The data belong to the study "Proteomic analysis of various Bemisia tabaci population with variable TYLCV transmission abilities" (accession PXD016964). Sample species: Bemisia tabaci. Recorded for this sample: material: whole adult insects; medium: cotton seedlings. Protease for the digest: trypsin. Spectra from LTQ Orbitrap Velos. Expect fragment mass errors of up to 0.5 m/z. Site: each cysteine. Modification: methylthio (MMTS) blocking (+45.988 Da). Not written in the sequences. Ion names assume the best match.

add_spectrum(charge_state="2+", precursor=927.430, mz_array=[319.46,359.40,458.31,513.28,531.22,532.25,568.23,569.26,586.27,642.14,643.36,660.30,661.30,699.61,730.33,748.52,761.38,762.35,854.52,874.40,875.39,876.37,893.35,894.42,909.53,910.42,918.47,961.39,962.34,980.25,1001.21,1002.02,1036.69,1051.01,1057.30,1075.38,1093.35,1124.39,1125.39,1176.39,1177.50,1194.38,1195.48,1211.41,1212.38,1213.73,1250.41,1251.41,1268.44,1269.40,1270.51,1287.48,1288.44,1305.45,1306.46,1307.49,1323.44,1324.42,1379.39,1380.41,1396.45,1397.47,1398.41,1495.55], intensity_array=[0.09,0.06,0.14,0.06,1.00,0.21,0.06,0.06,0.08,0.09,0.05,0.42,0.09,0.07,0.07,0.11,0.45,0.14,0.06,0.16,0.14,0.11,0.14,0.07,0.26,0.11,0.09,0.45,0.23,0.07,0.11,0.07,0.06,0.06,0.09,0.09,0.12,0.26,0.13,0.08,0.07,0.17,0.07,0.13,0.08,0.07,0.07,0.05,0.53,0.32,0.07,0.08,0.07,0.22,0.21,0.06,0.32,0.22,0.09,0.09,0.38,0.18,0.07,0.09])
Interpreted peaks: y(5) at 531.22; y(6) at 660.30; y(7) at 761.38; y(8) at 874.40; y(9) at 961.39; y(10) at 1124.39; y(11) at 1211.41; y(12) at 1268.44; y(13) at 1396.45; y(14) at 1495.55; y(14)++ at 748.52; b(5) at 458.31; b(6) at 586.27; b(8) at 730.33; b(9) at 893.35; b(10) at 980.25; b(11) at 1093.35; b(12) at 1194.38; b(13) at 1323.44; y(5)-H2O at 513.28; y(6)-H2O at 642.14; y(12)-H2O at 1250.41; b(6)-H2O at 568.23; b(11)-H2O at 1075.38; b(12)-H2O at 1176.39; b(13)-H2O at 1305.45; p-H2O++ at 918.47; y(5) isotope at 532.25; y(6) isotope at 661.30; y(7) isotope at 762.35; b(9) isotope at 894.42; y(10) isotope at 1125.39; b(12) isotope at 1195.48; y(11) isotope at 1212.38; y(12) isotope at 1269.40; b(13) isotope at 1324.42; y(13) isotope at 1397.47
Rank 1: SGDVVQGSYSLTEPDGSR
Certainty: 99%
Modifications: none
Theoretical neutral mass: 1852.8439 Da
Bonds covered: 10 of 17
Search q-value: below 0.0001
Species: Bemisia tabaci
Observed mass: 1852.845 Da